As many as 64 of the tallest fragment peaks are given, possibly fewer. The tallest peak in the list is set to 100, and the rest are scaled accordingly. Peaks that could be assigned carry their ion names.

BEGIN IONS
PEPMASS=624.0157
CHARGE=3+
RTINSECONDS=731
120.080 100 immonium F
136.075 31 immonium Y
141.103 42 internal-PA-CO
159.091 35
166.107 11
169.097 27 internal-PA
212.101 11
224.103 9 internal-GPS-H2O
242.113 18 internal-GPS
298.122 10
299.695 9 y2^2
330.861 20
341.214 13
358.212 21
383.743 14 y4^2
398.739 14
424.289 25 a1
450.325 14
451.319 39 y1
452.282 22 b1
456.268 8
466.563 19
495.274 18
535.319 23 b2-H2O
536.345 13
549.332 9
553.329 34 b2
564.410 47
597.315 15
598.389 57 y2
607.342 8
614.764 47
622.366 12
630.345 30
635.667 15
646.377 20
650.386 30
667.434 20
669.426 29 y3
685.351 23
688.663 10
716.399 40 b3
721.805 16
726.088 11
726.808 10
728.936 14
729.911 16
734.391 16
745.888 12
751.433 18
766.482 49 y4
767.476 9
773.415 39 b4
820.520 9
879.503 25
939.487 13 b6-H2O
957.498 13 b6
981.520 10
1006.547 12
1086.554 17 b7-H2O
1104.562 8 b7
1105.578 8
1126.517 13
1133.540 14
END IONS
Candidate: (+304.21)-FTYGPSFPAFK(+304.21)
Confidence: 0.99
Calculated mass: 1869.0322 Da
Intensity explained: 48%
Bonds covered: 9 of 10
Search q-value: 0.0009
Protein match: Ral GTPase-activating protein subunit beta (RALGAPB, Q86X10)
Position in protein: 251-261
Order taken from the database: P5-S6

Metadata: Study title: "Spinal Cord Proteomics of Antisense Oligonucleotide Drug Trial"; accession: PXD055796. Source species: Homo sapiens. Experimental condition: run type: fraction series; material: spinal cord tissue; extract: high-pH reversed-phase peptide fraction; fraction: 43. Digest: trypsin. Setup: Orbitrap Astral, HCD.